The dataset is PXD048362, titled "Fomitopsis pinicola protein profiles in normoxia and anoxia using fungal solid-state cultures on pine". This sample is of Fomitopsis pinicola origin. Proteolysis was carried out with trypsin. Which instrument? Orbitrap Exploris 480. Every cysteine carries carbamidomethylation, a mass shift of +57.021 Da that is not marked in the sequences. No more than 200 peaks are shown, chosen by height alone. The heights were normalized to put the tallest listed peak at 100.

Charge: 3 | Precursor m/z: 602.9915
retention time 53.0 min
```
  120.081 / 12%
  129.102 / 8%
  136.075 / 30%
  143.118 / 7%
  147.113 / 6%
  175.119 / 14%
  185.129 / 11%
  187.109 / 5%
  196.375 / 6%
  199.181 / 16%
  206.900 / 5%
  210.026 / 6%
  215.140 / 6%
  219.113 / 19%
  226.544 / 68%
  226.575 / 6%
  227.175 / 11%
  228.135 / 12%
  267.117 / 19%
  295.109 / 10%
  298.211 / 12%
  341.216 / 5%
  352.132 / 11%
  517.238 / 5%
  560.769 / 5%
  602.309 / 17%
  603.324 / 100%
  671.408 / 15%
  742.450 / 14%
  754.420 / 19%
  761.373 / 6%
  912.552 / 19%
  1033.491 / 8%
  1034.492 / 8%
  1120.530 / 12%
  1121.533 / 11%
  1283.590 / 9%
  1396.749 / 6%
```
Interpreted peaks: 175.119 [y1]; 761.373 [y6]; 1033.491 [y10]; 1120.530 [y11]; 560.769 [y11^2+]; 1283.590 [y12]; 227.175 [b2]; 298.211 [b3]; 199.181 [a2]; 136.075 [imm. Y]; 1034.492 [y10 isotope]; 1121.533 [y11 isotope]
Putative IDs:
#1 ILAILYSGGSAAEEEKR (fairly confident)
Theoretical neutral mass: 1805.9523 Da; Explained intensity: 26%; Stretches of unproven order: G8-A11, A12-K16
Likely also present: YMGIAPVAAVSK (2+, m/z 603.83): 147.113 [y1]; 295.109 [b2]; 352.132 [b3]; 671.408 [y7]; 742.450 [y8]; 912.552 [y10]